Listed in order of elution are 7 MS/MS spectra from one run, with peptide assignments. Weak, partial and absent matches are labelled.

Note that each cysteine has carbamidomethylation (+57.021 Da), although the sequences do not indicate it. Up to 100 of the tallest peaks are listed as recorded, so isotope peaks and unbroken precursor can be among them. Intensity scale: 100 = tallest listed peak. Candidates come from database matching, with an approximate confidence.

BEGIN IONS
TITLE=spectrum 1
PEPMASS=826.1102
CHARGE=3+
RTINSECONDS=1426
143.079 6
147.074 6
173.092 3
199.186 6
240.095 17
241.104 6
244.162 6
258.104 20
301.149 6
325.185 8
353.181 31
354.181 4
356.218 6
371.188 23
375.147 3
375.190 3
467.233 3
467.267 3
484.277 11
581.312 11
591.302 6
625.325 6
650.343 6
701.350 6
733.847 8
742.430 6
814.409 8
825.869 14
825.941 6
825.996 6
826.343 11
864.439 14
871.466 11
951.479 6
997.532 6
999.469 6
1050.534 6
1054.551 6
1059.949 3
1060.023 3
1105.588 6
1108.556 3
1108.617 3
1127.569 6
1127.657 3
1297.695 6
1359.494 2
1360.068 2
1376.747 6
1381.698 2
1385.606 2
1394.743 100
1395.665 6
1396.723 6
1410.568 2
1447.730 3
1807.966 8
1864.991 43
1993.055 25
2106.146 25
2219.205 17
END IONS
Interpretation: EQLLQGNVSIPGLQQEPSARPSK (confidence 90%)
Mods: none
Error: +0.3 ppm
Ions assigned:
240.095 b2-18
258.104 b2
301.149 int NVS
353.181 b3-18
354.181 b3-18 isotope
371.188 b3
484.277 b4
742.430 y7
871.466 y8
951.479 b9-18
1127.569 y10
1297.695 y12
1376.747 y13-18
1394.743 y13
1807.966 y17
1864.991 y18
1993.055 y19
2106.146 y20
2219.205 y21

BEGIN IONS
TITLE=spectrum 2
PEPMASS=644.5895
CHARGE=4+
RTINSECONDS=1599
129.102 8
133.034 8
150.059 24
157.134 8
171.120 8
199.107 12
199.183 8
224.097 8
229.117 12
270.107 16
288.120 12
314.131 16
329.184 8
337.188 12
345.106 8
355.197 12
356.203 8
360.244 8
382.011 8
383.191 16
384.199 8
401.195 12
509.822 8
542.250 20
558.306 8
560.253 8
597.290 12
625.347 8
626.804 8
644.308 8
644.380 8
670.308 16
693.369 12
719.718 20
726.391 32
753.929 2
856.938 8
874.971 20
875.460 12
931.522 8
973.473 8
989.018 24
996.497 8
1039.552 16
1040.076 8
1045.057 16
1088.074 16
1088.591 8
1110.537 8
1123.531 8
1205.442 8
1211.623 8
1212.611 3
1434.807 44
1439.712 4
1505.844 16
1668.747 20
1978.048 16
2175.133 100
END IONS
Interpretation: EGTIPTDLDQATGLERYEILGKR (confidence 90%)
Mods: none
Error: -0.0 ppm
Ions assigned:
199.107 int PT
229.117 int DL
270.107 b3-18
288.120 b3
383.191 b4-18
401.195 b4
670.308 int PTDLDQ
693.369 y18^3
874.971 y15^2
931.522 y16^2
989.018 y17^2
1039.552 y18^2
1088.074 y19^2
1123.531 b11-18
1434.807 y12
1505.844 y13
2175.133 y19

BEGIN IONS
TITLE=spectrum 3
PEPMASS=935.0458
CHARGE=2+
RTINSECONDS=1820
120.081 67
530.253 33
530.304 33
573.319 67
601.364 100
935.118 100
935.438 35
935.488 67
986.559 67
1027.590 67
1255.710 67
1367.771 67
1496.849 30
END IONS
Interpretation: IFIQLVQNQIVTPVEK (confidence 60%)
Ions assigned:
120.081 imm(F)
573.319 y5
1027.590 y9
1367.771 y12

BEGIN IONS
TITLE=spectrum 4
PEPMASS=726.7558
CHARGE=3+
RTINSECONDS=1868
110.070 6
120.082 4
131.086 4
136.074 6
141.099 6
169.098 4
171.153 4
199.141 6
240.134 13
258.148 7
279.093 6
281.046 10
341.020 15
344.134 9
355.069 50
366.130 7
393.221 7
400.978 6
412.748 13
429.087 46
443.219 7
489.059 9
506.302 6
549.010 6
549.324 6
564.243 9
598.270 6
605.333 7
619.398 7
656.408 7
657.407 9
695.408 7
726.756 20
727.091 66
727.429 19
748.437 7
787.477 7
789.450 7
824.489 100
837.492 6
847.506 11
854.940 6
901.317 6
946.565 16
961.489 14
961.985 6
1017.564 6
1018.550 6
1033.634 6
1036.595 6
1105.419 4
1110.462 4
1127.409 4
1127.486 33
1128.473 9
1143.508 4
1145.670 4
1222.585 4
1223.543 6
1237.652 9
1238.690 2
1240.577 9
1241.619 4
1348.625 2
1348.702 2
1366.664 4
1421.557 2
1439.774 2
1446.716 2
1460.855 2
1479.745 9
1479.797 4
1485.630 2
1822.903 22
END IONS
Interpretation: LAAHLIEVVSKDLALGTSGVGK (confidence 99%)
Mods: none
Error: +1.7 ppm
Ions assigned:
110.070 imm(H)
393.221 b4
506.302 b5
605.333 y7
619.398 b6
695.408 b13^2
726.756 precursor^3
748.437 b7
787.477 b15^2
789.450 y9
847.506 b8
946.565 b9
1017.564 y11
1145.670 y12
1460.855 b14

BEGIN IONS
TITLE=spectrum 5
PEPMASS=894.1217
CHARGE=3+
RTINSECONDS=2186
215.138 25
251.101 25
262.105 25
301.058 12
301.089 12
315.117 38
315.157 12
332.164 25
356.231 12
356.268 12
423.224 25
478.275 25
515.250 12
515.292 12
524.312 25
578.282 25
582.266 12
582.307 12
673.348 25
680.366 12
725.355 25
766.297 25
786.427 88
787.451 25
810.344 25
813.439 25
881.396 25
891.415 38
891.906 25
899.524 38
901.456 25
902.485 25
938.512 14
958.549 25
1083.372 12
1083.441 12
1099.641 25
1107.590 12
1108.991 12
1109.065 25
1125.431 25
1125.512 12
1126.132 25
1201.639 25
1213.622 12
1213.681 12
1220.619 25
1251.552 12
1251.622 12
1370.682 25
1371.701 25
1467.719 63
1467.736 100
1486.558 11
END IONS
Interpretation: LIPVDVYVPGCPPTAEALM[Oxidation]YGVFR (confidence 60%)
Ions assigned:
332.164 int ALM[Oxidation]
478.275 y4
578.282 y10-17^2
673.348 int PVDVYV
725.355 y13-18^2
891.415 y16^2
899.524 b8
901.456 y7
1213.622 b11
1370.682 y12
1467.736 y13

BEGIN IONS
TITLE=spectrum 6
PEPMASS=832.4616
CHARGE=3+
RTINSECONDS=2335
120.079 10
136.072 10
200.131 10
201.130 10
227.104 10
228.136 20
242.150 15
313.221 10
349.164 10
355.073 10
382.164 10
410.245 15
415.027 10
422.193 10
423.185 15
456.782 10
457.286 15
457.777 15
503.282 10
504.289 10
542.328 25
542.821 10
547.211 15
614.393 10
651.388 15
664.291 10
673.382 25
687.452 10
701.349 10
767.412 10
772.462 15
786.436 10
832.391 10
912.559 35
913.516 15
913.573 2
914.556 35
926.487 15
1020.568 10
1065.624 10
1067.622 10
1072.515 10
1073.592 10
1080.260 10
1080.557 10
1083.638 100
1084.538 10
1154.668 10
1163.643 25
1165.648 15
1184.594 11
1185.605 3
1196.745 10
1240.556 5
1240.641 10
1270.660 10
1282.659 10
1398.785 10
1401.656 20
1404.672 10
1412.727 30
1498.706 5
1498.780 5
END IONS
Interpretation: AGVIQSIVENSSNLPTLVGLQEVK (confidence 90%)
Mods: none
Error: -0.5 ppm
Ions assigned:
228.136 b3
503.282 y4
542.328 y10^2
651.388 b7-18
673.382 y6
772.462 y7
1065.624 y10-18
1080.557 b11-18
1083.638 y10
1196.745 y11
1412.727 b14

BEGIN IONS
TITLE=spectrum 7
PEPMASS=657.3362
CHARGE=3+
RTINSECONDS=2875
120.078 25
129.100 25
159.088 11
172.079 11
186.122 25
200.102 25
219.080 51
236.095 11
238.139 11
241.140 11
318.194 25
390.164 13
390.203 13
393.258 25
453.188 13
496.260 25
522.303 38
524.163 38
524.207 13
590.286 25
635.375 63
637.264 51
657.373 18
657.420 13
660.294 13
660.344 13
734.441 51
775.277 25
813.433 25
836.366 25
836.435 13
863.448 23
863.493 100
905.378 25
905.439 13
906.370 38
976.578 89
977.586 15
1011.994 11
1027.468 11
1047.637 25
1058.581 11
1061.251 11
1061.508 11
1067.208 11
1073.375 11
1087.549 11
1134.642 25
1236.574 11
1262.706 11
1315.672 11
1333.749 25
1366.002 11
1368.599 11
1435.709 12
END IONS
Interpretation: DMNYIAQSAIEVIEFVK (confidence 90%)
Mods: none
Error: +0.1 ppm
Ions assigned:
120.078 imm(F)
200.102 int AQ
219.080 a2
318.194 y5^2
390.203 int IEF
393.258 y3
522.303 y4
635.375 y5
637.264 b5
734.441 y6
836.366 b7
863.493 y7
905.378 b8-18
906.370 b8-17
976.578 y8
977.586 y8 isotope
1134.642 y10
1236.574 b11
1262.706 y11
1333.749 y12

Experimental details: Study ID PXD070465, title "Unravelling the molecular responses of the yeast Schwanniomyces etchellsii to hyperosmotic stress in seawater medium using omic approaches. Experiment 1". The sample: organism: Schwanniomyces etchellsii; strain: CECT 11406; material: yeast cells. Proteolytic enzyme: trypsin. Acquisition was done on TripleTOF 6600+.